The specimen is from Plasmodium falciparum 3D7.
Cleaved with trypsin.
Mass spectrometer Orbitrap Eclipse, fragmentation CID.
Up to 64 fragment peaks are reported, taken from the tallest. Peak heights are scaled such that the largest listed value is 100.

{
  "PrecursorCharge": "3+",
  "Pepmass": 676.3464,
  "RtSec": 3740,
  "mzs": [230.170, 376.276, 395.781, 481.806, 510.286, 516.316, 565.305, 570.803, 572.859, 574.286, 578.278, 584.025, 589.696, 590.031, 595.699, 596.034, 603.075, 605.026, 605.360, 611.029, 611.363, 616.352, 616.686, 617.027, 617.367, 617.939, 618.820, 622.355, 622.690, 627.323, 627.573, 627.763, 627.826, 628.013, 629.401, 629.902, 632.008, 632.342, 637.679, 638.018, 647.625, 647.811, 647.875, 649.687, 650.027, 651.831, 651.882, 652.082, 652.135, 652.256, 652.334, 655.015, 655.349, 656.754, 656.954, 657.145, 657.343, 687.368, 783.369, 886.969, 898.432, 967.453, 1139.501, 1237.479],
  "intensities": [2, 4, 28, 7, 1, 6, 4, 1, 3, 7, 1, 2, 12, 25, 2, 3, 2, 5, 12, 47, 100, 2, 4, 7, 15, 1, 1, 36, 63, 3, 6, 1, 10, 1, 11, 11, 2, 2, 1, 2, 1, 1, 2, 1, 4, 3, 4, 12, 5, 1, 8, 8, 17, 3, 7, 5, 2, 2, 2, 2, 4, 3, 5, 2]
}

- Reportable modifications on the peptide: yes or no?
  Yes. Mods: a TMT 6/10/11-plex tag on the N-terminus, oxidation on M1, phosphorylation on T3, phosphorylation on S6, a TMT 6/10/11-plex tag on K10 and a TMT 6/10/11-plex tag on K11.

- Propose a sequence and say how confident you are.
  (+229.16)-M(+15.99)NT(+79.97)LIS(+79.97)GDGK(+229.16)K(+229.16)
P(correct): 0.99

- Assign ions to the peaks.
    395.781 y3++
  655.349 precursor-CH4SO+++ M+1
  629.902 y8-H3PO4++ M+1
  629.401 y8-H3PO4++
  655.015 precursor-CH4SO+++
  574.286 b3-H3PO4
  481.806 y5++
  516.316 y6-H3PO4++
  1139.501 b8-H3PO4
  376.276 y1
  898.432 b5
  565.305 y6++
  572.859 y7-H3PO4++
  967.453 b6-H3PO4
  687.368 b4-H3PO4
  1237.479 b8
  230.170 intact tag